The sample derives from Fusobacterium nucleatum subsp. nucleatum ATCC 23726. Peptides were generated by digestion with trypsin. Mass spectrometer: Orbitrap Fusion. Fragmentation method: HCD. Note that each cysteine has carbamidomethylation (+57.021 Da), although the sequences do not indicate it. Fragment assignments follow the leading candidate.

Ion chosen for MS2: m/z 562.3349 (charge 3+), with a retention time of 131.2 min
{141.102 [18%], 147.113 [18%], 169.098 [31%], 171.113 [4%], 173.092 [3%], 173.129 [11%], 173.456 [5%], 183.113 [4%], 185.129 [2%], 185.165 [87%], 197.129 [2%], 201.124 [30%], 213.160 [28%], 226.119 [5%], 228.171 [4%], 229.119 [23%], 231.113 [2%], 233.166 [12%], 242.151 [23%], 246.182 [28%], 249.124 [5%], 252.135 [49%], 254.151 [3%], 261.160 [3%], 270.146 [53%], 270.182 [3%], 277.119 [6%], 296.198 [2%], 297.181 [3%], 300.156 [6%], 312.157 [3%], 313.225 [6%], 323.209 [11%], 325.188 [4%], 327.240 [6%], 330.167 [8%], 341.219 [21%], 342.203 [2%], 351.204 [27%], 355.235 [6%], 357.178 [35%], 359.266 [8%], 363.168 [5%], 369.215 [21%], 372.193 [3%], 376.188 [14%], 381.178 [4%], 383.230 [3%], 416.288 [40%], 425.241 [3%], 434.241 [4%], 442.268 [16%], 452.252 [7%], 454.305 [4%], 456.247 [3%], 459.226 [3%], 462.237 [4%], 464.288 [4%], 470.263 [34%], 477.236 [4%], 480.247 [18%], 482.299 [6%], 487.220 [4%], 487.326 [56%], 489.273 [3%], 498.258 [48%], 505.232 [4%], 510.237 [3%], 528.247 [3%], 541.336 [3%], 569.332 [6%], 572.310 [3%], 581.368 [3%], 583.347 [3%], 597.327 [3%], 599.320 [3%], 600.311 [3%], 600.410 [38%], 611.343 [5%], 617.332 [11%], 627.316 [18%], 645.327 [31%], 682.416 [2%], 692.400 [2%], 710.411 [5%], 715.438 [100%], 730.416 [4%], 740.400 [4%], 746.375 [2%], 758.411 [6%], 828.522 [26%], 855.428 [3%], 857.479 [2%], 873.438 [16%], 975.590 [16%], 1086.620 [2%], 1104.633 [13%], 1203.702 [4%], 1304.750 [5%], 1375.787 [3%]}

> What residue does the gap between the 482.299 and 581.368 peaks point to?
Gap: 99.069 | Match: valine (V) | Residue mass: 99.068

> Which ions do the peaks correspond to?
147.11 = y1 | 246.18 = y2 | 359.27 = y3 | 416.29 = y4 | 487.33 = y5 | 600.41 = y6 | 715.44 = y7 | 828.52 = y8 | 975.59 = y9 | 1104.63 = y10 | 1203.70 = y11 | 1304.75 = y12 | 1375.79 = y13 | 213.16 = b2 | 482.30 = b5 | 581.37 = b6 | 710.41 = b7 | 857.48 = b8 | 228.17 = y2-H2O | 1086.62 = y10-H2O | 464.29 = b5-H2O | 692.40 = b7-H2O | 185.17 = a2 | 454.31 = a5 | 682.42 = a7 | 242.15 = int IAG | 252.14 = int PAT-H2O | 270.15 = int PAT | 270.18 = int GLV | 300.16 = int DIA | 312.16 = int TVE-H2O | 330.17 = int TVE | 341.22 = int AGLV | 342.20 = int IDI | 355.24 = int IAGL | 357.18 = int DIAG | 369.22 = int VPAT | 376.19 = int VEF | 477.24 = int TVEF | 489.27 = int VEFI | 498.26 = int PATVE | 505.23 = int EFID | 645.33 = int PATVEF

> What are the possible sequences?
IVPATVEFIDIAGLVK, probability 99%

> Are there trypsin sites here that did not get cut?
None were missed.

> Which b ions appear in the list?
b2, b5, b6, b7 and b8.

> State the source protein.
Ribosome-binding ATPase YchF (ychF, D5RB30), residues 63 to 78.

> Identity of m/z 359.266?
At m/z 359.266: y3, corresponding to the last 3 residues (LVK), charge 1+.